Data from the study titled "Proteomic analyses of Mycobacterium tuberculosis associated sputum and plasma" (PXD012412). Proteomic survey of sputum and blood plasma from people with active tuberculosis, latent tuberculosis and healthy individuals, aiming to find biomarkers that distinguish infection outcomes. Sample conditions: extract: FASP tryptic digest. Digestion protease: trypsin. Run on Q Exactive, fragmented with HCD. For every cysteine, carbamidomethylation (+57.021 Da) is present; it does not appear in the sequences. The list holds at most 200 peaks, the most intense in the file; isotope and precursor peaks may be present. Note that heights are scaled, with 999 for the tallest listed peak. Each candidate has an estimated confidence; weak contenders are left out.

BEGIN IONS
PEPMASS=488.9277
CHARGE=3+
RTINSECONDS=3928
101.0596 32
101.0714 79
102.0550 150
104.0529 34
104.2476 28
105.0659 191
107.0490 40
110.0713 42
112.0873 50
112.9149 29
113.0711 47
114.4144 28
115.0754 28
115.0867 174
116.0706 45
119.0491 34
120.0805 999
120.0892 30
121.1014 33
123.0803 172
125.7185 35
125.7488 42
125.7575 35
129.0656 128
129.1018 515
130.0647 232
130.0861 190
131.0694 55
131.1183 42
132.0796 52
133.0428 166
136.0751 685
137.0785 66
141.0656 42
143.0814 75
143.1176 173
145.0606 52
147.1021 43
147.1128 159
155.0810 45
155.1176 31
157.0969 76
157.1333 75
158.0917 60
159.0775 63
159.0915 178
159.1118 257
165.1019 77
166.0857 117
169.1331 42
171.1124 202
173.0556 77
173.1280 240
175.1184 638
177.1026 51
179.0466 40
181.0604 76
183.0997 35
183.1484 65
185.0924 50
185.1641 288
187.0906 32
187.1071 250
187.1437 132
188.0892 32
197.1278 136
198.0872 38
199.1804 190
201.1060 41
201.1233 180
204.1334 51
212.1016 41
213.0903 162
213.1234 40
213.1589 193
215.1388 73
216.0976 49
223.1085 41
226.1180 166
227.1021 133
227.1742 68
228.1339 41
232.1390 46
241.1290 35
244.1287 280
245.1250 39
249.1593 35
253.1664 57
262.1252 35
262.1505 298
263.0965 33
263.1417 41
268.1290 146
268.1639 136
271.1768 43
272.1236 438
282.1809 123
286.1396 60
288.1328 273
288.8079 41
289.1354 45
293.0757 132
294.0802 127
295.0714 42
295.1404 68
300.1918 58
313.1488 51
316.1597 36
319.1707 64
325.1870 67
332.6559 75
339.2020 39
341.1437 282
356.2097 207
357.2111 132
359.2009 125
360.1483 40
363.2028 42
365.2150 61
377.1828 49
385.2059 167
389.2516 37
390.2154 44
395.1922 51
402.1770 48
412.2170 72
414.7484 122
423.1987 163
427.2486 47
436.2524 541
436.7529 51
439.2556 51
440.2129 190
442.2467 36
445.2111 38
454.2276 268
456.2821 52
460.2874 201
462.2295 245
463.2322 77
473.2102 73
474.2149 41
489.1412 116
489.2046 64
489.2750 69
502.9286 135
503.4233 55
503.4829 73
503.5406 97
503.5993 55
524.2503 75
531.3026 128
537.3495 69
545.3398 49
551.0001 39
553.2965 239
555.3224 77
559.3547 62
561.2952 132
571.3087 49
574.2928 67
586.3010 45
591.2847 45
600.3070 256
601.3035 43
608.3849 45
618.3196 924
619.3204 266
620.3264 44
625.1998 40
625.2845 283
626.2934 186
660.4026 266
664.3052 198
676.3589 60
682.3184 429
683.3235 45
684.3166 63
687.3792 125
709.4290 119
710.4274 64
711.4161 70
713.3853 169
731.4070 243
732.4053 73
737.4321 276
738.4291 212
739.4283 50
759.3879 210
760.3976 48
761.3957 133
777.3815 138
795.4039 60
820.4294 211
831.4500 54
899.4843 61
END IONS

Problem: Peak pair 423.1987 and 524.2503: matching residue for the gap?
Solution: Gap 101.0516: threonine (T), residue mass 101.0477.

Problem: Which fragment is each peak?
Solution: 175.1184 [y1+ +R], 423.1987 [y3+ +TM[Oxidation]], 212.1016 [y3++], 524.2503 [y4+ +T], 313.1488 [y5++ +T], 682.3184 [y6+ +G], 795.4039 [y7+ +L], 173.0556 [b2+ +N[Deamidated]G], 272.1236 [b3+ +V], 385.2059 [b4+ +L], 571.3087 [b6+ +VS], 158.0917 [y1-NH3+], 359.2009 [y3-CH4SO+], 561.2952 [y5-CH4SO+], 618.3196 [y6-CH4SO+], 664.3052 [y6-H2O+], 332.6559 [y6-H2O++], 731.4070 [y7-CH4SO+], 777.3815 [y7-H2O+], 553.2965 [b6-H2O+], 145.0606 [a2+], 244.1287 [a3+], 357.2111 [a4+], 104.0529 [immonium M], 112.0873 [immonium R-NH3], 619.3204 [y6-CH4SO+ M+1], 620.3264 [y6-CH4SO+ M+2], 683.3235 [y6+ M+1], 732.4053 [y7-CH4SO+ M+1]

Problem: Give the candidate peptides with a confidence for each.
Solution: N[Deamidated]GVLVSVLGTTTM[Oxidation]R
Estimated confidence: 0.98

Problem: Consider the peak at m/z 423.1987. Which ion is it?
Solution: For m/z 423.1987, the assignment is y3+: the last 3 residues (TMR), charge 1+.

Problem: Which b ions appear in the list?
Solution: b2, b3, b4 and b6.

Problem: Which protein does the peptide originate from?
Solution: Mucin-5B (MUC5B, Q9HC84, Homo sapiens), residues 5174 to 5187.